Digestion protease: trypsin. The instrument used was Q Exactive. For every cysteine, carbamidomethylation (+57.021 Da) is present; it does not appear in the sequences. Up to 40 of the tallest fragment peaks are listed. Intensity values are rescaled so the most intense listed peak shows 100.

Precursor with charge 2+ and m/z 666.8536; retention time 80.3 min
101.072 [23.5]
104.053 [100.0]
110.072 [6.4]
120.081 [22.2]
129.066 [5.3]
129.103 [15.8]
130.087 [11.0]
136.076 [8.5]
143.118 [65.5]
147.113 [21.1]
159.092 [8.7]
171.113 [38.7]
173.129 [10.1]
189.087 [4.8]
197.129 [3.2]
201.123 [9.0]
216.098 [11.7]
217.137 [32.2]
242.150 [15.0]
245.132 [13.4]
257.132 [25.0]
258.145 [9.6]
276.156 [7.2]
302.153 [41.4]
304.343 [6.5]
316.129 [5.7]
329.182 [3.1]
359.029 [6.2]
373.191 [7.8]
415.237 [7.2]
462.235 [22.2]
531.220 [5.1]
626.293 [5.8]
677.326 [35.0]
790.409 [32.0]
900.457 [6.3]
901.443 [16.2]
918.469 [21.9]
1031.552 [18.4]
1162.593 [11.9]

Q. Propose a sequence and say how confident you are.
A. GIMLQISQWEK
Confidence in the match: 99%
Other possibilities: none in contention

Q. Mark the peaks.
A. y1+ (147.113), y2+ (276.156), y3+ (462.235), y5+ (677.326), y6+ (790.409), y7+ (918.469), y8+ (1031.552), y9+ (1162.593), b2+ (171.113), b3+ (302.153), b4+ (415.237), y1-H2O+ (129.103), y1-NH3+ (130.087), y2-H2O+ (258.145), y7-H2O+ (900.457), y7-NH3+ (901.443), a2+ (143.118), IS-CO internal (173.129), IS internal (201.123), SQ internal (216.098), IM-CO internal (217.137), LQ internal (242.150), IM internal (245.132), WE internal (316.129), QIS internal (329.182), MLQ internal (373.191), SQWE internal (531.220), imm Q (101.072), imm M (104.053), imm W (159.092)

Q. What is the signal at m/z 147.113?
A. m/z 147.113 = y1+; the last residue (K), charge 1+.

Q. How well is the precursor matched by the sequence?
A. Computed m/z 666.8527, giving +1.4 ppm error.